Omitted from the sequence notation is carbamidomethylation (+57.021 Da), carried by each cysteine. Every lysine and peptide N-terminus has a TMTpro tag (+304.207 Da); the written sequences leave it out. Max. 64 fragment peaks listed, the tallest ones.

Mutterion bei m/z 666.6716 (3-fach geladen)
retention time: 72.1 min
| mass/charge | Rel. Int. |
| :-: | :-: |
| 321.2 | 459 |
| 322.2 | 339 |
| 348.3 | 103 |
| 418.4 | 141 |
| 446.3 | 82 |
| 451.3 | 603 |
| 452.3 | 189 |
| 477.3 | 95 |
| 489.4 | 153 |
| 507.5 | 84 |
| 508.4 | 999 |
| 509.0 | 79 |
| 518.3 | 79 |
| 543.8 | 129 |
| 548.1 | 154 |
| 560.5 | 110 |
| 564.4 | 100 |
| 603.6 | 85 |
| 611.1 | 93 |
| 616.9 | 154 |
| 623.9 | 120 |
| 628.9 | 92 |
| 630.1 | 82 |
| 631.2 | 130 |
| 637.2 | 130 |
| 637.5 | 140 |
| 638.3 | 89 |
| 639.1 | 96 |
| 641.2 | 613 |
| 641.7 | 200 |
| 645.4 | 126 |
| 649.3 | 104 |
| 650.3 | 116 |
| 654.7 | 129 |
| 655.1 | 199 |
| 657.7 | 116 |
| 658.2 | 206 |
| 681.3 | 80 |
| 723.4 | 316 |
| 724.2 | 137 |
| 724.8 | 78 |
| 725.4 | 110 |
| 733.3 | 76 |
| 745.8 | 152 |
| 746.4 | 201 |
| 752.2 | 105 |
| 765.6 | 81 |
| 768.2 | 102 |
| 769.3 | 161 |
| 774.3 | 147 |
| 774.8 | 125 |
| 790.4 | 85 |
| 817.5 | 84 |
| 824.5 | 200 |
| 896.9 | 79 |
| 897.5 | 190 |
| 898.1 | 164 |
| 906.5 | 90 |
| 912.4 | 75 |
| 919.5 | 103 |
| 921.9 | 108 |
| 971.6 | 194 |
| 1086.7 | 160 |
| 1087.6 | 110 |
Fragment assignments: y1 at 451.3, y2 at 508.4, y3 at 637.5, y5 at 912.4, b1 at 418.4, b2 at 489.4, b3 at 560.5, b4 at 723.4, b5 at 824.5, b6 at 971.6, b7 at 1086.7, b7 2+ at 543.8, b8 2+ at 623.9, b9 2+ at 681.3, b10 2+ at 745.8, b11 2+ at 774.3, b11-H2O 2+ at 765.6, y1 isotope at 452.3, b4 isotope at 724.2, b7 isotope at 1087.6
Call: LAAYTFDCDEGK
Reliability: 99%
Formula: C76[13C]14H138N16[15N]4O28S
Theoretical neutral mass: 1997.0061 Da
Precursor mass error: -6.6 ppm
Share of listed intensity explained: 41%
Bond coverage: 11 of 11
From protein: [F-actin]-monooxygenase MICAL2 (MICAL2, O94851)
Species: Homo sapiens
Observed mass: 1996.993 Da

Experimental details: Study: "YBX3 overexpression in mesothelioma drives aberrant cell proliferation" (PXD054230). The biological source of the sample is Homo sapiens. Conditions of this sample: material: cultured cells; mixed conditions: mesothelioma patient-derived cell lines 7T, 8T, 13T and healthy primary control cells. Protease used: trypsin. Acquired on Orbitrap Fusion Lumos with CID. Fragment masses are of low resolution, good to about 0.5 m/z.